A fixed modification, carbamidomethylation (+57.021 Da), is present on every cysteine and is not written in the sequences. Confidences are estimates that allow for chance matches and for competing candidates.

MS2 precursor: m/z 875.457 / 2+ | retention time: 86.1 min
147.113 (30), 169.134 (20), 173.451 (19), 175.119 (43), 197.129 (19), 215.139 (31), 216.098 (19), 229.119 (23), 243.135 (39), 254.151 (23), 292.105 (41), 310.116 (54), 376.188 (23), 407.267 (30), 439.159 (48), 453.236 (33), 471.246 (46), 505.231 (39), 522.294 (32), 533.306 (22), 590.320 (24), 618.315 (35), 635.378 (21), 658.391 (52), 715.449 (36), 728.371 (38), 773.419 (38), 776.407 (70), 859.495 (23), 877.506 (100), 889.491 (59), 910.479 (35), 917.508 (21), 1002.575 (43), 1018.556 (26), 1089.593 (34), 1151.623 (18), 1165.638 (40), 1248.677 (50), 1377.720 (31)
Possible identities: {"DMPVGVQIHN(deam)IELQR": "moderate"}
Identified fragments: 175.119 [y1+], 658.391 [y5+], 773.419 [y6+], 910.479 [y7+], 1151.623 [y9+]

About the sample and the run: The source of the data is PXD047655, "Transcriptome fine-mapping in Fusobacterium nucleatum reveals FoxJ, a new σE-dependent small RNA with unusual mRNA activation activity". The sample was taken from Fusobacterium nucleatum subsp. nucleatum ATCC 23726. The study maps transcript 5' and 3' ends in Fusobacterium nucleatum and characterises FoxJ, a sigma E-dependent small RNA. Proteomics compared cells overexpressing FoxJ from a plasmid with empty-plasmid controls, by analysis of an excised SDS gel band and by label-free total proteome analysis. Sample conditions: strain: ATCC 23726; material: cells; genome: NZ_CP028109.1. The protease here was trypsin. Instrument = Orbitrap Fusion; fragmentation = HCD.